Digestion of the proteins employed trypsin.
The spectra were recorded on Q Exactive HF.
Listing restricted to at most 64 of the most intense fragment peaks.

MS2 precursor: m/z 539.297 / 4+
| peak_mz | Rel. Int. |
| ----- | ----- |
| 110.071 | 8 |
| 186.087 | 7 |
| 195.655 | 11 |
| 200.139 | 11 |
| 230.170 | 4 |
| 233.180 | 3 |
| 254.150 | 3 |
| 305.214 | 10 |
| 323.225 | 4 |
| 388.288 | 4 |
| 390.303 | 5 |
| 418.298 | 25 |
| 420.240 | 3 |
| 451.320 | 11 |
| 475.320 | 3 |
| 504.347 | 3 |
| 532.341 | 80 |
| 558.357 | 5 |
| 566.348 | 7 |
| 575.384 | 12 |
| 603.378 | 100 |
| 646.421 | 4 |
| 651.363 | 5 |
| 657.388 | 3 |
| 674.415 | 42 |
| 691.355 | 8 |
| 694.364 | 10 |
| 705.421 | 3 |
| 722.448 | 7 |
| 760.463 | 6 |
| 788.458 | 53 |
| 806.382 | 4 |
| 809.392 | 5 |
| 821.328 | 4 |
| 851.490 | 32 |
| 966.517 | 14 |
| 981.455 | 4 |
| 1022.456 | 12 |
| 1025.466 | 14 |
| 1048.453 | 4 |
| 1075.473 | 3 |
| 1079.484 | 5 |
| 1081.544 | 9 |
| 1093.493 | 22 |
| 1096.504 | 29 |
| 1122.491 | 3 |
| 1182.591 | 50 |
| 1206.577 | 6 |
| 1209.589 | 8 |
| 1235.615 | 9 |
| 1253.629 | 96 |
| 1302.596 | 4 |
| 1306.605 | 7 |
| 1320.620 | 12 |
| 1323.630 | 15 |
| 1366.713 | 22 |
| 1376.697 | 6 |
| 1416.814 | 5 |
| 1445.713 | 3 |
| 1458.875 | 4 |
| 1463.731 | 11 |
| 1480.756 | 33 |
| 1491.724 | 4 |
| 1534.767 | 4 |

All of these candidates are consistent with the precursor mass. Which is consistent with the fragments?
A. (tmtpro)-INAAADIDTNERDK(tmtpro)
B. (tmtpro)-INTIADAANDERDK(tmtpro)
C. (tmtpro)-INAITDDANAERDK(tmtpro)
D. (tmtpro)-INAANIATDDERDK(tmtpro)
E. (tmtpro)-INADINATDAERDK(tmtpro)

D; (tmtpro)-INAANIATDDERDK(tmtpro).

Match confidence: near certain, 99%
Assignments: 451.32 [y(1)], 566.35 [y(2)], 722.45 [y(3)], 851.49 [y(4)], 966.52 [y(5)], 1081.54 [y(6)], 1182.59 [y(7)], 1253.63 [y(8)], 1366.71 [y(9)], 1480.76 [y(10)], 418.30 [b(1)], 532.34 [b(2)], 603.38 [b(3)], 674.42 [b(4)], 788.46 [b(5)], 705.42 [y(3)-NH3], 1235.62 [y(8)-H2O], 1463.73 [y(10)-NH3], 1534.77 [y(11)-NH3], 657.39 [b(4)-NH3], 390.30 [a(1)], 504.35 [a(2)], 575.38 [a(3)], 646.42 [a(4)], 760.46 [a(5)], 186.09 [int. NA], 305.21 [tag ion]